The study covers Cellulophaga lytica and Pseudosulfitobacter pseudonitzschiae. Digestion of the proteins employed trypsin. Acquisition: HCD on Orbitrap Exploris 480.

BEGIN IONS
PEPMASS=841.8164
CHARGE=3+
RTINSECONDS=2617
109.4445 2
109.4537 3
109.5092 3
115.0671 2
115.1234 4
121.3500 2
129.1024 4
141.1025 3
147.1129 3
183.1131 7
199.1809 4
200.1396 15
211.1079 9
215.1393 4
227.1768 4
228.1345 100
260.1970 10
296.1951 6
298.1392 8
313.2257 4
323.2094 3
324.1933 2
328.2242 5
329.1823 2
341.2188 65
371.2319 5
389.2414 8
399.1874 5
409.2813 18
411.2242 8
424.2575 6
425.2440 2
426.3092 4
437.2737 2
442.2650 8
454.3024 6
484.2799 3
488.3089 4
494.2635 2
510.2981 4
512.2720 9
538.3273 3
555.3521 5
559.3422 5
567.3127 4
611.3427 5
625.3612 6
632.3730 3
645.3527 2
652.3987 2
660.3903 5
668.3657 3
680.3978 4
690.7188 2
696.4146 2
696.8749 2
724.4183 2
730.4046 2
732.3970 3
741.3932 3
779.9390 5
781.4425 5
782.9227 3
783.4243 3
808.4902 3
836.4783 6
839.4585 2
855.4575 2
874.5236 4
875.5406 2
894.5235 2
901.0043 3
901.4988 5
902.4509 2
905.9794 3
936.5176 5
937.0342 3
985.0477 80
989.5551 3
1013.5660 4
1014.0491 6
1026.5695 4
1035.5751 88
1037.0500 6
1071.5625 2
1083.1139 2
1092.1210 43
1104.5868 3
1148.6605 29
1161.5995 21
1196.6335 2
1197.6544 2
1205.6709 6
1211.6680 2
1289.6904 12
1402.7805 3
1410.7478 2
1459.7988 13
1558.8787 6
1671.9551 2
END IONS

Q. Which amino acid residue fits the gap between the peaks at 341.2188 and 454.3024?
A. That is a gap of 113.0836, so it matches leucine or isoleucine (L/I) (residue mass 113.0841).

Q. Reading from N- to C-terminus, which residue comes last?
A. K, lysine.

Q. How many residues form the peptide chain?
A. 24 amino acid residues.

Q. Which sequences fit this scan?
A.
1) INLITPAEIVGLKGDDTLTAVEIK (very strong)

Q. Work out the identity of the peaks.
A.
147.1129: y_1 +K
260.1970: y_2 +I
389.2414: y_3 +E
488.3089: y_4 +V
559.3422: y_5 +A
660.3903: y_6 +T
874.5236: y_8 +TL
989.5551: y_9 +D
1104.5868: y_10 +D
1161.5995: y_11 +G
1289.6904: y_12 +K
645.3527: y_12++
1402.7805: y_13 +L
1459.7988: y_14 +G
730.4046: y_14++
1558.8787: y_15 +V
779.9390: y_15++
1671.9551: y_16 +I
836.4783: y_16++
901.0043: y_17++ +E
936.5176: y_18++ +A
985.0477: y_19++ +P
1035.5751: y_20++ +T
1092.1210: y_21++ +I
1148.6605: y_22++ +L
1205.6709: y_23++ +N
228.1345: b_2 +IN
341.2188: b_3 +L
454.3024: b_4 +I
555.3521: b_5 +T
652.3987: b_6 +P
129.1024: y_1-H2O
371.2319: y_3-H2O
1026.5695: y_20-H2O++
1083.1139: y_21-H2O++
211.1079: b_2-NH3
323.2094: b_3-H2O
324.1933: b_3-NH3
437.2737: b_4-NH3
538.3273: b_5-NH3
200.1396: a_2
313.2257: a_3
426.3092: a_4
199.1809: internal LI-CO
215.1393: internal IT
227.1768: internal LI
298.1392: internal PAE
328.2242: internal LIT
399.1874: internal TPAE
411.2242: internal PAEI
442.2650: internal NLIT
567.3127: internal PAEIVG
901.4988: y_17++ iso1

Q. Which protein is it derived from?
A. Ferredoxin--NADP reductase (Celly_0879, F0RD24, Cellulophaga lytica), residues 205 to 228.